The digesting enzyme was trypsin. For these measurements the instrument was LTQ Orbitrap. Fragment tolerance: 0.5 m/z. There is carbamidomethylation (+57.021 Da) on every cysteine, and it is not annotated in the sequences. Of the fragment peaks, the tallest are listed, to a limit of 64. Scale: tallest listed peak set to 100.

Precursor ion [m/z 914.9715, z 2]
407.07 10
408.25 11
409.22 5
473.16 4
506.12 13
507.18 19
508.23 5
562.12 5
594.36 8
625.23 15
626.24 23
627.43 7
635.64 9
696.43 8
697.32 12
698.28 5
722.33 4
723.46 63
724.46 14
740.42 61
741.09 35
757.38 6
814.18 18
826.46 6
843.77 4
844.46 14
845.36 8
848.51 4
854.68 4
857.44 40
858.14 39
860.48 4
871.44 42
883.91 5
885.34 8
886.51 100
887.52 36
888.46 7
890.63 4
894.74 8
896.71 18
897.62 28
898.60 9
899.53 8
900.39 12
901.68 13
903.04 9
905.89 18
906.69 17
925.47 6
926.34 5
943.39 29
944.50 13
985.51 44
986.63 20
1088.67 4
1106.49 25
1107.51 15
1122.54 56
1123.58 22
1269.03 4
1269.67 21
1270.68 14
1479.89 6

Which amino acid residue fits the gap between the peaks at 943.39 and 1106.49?
The match is tyrosine (Y): gap 163.10, residue mass 163.06.

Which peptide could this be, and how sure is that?
DSFPIFHVYPSSSLAR[+6.0201]
Estimated confidence: 0.99

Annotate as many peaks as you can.
- y8, 886.51
- y7, 723.46
- y13++, 740.42
- y10, 1122.54
- y9, 985.51
- y15++, 857.44
- y8 13C, 887.52
- b8, 943.39
- b9, 1106.49
- y6, 626.24
- y10 13C, 1123.58
- y11, 1269.67
- y9 13C, 986.63
- y14++, 814.18
- precursor-H2O++, 905.89
- b9 13C, 1107.51
- b7, 844.46
- y11 13C, 1270.68
- y7 13C, 724.46
- b8 13C, 944.50
- y11++, 635.64
- b7 13C, 845.36
- y6 13C, 627.43
- b7-H2O, 826.46
- y13, 1479.89
- b8-H2O, 925.47
- y15-H2O++, 848.51

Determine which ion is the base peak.
Peak m/z 886.51 -> y8: the last 8 residues (YPSSSLAR), charge 1+.

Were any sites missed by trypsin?
There are none.

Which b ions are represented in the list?
b7, b8 and b9.

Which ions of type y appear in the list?
y6, y7, y8, y9, y10, y11, y13, y14 and y15.